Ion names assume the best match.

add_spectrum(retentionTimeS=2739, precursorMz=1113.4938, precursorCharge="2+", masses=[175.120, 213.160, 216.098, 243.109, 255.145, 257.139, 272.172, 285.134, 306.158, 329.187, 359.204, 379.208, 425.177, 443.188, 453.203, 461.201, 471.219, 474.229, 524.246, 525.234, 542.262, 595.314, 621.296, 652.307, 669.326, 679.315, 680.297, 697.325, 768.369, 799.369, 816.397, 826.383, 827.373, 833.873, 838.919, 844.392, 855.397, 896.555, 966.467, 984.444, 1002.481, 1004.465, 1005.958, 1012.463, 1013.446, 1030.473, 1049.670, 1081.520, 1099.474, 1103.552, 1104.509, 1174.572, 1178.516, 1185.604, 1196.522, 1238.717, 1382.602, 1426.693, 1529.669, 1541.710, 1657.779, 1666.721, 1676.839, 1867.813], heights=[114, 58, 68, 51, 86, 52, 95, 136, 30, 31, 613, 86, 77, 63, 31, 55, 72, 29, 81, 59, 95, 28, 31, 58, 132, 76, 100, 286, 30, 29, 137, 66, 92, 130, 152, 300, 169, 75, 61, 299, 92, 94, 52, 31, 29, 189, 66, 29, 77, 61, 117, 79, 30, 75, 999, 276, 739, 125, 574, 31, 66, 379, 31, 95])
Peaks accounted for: {"1196.522": "y10", "1382.602": "y11", "359.204": "y3", "1529.669": "y12", "1666.721": "y13", "844.392": "b8", "984.444": "y8", "697.325": "b7", "1030.473": "b9", "855.397": "y7", "816.397": "a8", "285.134": "internal HF", "833.873": "y13++", "1104.509": "precursor-H2O++", "175.120": "y1", "680.297": "b7-NH3", "542.262": "b6-H2O", "272.172": "y2", "1867.813": "b16", "1002.481": "a9", "827.373": "b8-NH3", "255.145": "y2-NH3", "1099.474": "y9", "679.315": "b7-H2O", "216.098": "b2", "826.383": "b8-H2O", "443.188": "b5-H2O", "461.201": "b5", "257.139": "internal HF-CO", "1005.958": "y17++", "621.296": "y5", "1012.463": "b9-H2O", "768.369": "y6", "1178.516": "y10-H2O", "1013.446": "b9-NH3", "474.229": "y4"}
Sequence: NTGTSVHFWPDESFFDSPR
Estimated confidence: confident, 99%
Mods: none
Precursor neutral mass: 2224.973 Da
Residues the ladder does not order: N1-T2, G3-S5

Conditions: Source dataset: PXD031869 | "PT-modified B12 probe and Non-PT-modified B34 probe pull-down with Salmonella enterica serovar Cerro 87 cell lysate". Source organism: Salmonella enterica subsp. enterica serovar Cerro. Pull-down of proteins from Salmonella enterica serovar Cerro 87 lysate using biotinylated DNA probes with or without phosphorothioate (PT) modification. The design compares proteins bound to the PT-modified probe (B12) with those bound to the non-PT probe (B34), which has the same sequence. Recorded for this sample: strain: Cerro 87; material: cell lysate pull-down; medium: LB; treatment: PT-modified DNA probe B12 pull-down. The digesting enzyme was trypsin. The data come from Q Exactive.